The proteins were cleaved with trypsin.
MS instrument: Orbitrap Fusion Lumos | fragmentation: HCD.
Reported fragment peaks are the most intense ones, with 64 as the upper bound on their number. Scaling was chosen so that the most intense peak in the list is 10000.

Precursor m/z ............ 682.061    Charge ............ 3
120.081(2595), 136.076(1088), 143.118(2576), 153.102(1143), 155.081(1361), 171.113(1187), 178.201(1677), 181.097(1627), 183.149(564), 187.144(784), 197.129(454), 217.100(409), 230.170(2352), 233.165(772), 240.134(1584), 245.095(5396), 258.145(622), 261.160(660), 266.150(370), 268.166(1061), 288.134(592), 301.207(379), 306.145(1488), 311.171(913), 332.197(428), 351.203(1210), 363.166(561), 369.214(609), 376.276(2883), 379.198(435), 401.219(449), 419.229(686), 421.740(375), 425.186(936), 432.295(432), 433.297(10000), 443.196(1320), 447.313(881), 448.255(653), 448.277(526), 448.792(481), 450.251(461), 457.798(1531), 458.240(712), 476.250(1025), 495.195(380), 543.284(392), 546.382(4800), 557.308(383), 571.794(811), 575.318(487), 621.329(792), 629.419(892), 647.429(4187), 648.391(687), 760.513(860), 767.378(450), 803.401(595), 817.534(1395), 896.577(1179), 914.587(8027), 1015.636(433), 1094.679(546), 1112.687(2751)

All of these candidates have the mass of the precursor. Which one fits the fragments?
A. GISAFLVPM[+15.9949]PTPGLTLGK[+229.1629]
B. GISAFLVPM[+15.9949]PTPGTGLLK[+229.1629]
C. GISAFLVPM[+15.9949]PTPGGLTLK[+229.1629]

A. Looking at matched b and y ions, we get 13 for A, 10 for B and 10 for C.

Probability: 0.85
Not ruled out: GISAFVLPM[+15.9949]PTPGLTLGK[+229.1629], probability 0.10
What each peak is (first sequence): 376.276 [y1] | 433.297 [y2] | 546.382 [y3] | 647.429 [y4] | 760.513 [y5] | 817.534 [y6] | 914.587 [y7] | 457.798 [y7(2+)] | 1015.636 [y8] | 1112.687 [y9] | 171.113 [b2] | 258.145 [b3] | 476.250 [b5] | 629.419 [y4-H2O] | 896.577 [y7-H2O] | 448.792 [y7-H2O(2+)] | 1094.679 [y9-H2O] | 153.102 [b2-H2O] | 240.134 [b3-H2O] | 311.171 [b4-H2O] | 458.240 [b5-H2O] | 143.118 [a2] | 448.255 [a5] | 155.081 [internal-PG] | 197.129 [internal-VP] | 217.100 [internal-PM[+15.9949]-CO] | 233.165 [internal-FL-CO] | 245.095 [internal-PM[+15.9949]] | 261.160 [internal-FL] | 268.166 [internal-PGL] | 288.134 [internal-SAF-H2O] | 306.145 [internal-SAF] | 332.197 [internal-AFL] | 369.214 [internal-TPGL] | 419.229 [internal-ISAF] | 443.196 [internal-PM[+15.9949]PT] | 120.081 [immonium F] | 230.170 [cleaved tag]